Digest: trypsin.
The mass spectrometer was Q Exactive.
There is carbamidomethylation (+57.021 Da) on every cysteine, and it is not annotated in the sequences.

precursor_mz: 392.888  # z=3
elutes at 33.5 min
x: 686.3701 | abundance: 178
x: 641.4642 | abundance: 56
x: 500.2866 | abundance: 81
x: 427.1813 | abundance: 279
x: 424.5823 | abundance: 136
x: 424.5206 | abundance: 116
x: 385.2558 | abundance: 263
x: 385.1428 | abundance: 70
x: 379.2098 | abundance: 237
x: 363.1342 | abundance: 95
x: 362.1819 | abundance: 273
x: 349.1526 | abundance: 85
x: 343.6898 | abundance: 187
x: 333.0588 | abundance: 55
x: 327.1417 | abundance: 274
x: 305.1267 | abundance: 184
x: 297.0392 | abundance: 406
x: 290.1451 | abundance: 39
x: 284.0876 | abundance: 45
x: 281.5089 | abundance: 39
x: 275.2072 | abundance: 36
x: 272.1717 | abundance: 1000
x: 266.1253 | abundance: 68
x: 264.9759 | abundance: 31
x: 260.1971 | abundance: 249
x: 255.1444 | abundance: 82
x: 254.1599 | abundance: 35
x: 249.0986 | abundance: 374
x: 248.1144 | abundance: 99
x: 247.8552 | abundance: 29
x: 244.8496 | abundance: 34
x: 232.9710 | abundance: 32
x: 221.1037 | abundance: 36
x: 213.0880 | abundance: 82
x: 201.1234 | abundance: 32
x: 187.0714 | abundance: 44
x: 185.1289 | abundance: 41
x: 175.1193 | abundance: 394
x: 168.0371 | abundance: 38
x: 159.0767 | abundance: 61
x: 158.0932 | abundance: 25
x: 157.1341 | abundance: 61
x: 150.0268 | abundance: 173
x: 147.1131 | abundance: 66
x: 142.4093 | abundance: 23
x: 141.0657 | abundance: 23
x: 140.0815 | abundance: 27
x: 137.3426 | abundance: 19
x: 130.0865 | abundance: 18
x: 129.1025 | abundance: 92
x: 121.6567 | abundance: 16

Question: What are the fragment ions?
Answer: 175.1193 (y1+ +R); 272.1717 (y2+ +P); 385.2558 (y3+ +I); 500.2866 (y4+ +D); 266.1253 (b2+ +QH); 379.2098 (b3+ +L); 158.0932 (y1-NH3+); 254.1599 (y2-H2O+); 255.1444 (y2-NH3+); 248.1144 (b2-H2O+); 249.0986 (b2-NH3+); 362.1819 (b3-NH3+); 157.1341 (int. LA-CO); 185.1289 (int. LA)

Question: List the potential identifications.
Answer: QHLLANDIPR
Match confidence: 0.99

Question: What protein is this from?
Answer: Ras-related protein Rab-33B (RAB33B, Q9H082, Homo sapiens), residues 134 to 143; it is shared, with other genes numbering 1.

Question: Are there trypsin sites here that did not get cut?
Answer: Missed cleavages: none.

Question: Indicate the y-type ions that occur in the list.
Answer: y1, y2, y3 and y4.

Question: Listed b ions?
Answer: b2 and b3.